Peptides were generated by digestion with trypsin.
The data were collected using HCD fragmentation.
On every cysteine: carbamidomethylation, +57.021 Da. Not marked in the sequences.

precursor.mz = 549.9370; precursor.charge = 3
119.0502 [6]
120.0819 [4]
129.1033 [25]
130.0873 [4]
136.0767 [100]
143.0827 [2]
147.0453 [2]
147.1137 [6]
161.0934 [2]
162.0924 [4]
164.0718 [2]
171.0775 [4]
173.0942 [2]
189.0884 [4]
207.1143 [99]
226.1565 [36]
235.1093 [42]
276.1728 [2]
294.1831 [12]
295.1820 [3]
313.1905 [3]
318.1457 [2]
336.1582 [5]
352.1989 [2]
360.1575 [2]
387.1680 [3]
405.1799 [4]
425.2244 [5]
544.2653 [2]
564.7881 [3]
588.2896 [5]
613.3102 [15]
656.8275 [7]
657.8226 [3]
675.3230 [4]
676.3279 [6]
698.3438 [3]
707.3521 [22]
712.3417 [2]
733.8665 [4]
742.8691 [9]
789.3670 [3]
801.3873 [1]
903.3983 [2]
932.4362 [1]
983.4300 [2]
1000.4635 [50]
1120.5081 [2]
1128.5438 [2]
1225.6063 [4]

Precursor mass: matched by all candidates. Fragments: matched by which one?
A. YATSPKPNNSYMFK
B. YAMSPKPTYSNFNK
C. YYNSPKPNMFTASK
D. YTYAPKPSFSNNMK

A

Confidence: confident
Fragment matches:
m/z 120.0819: imm. F
m/z 129.1033: y1-H2O
m/z 130.0873: y1-NH3
m/z 136.0767: imm. Y
m/z 147.1137: y1
m/z 161.0934: int TS-CO
m/z 171.0775: int TS-H2O
m/z 173.0942: int AT
m/z 189.0884: int TS
m/z 207.1143: a2
m/z 226.1565: int PK
m/z 235.1093: b2
m/z 276.1728: y2-H2O
m/z 294.1831: y2
m/z 313.1905: int SPK
m/z 318.1457: b3-H2O
m/z 336.1582: b3
m/z 405.1799: b4-H2O
m/z 425.2244: y3
m/z 544.2653: precursor-NH3+++
m/z 564.7881: y9++
m/z 588.2896: y4
m/z 613.3102: y10++
m/z 656.8275: y11++
m/z 675.3230: y5
m/z 698.3438: y12-H2O++
m/z 707.3521: y12++
m/z 733.8665: y13-H2O++
m/z 742.8691: y13++
m/z 789.3670: y6
m/z 983.4300: y8-NH3
m/z 1000.4635: y8
m/z 1225.6063: y10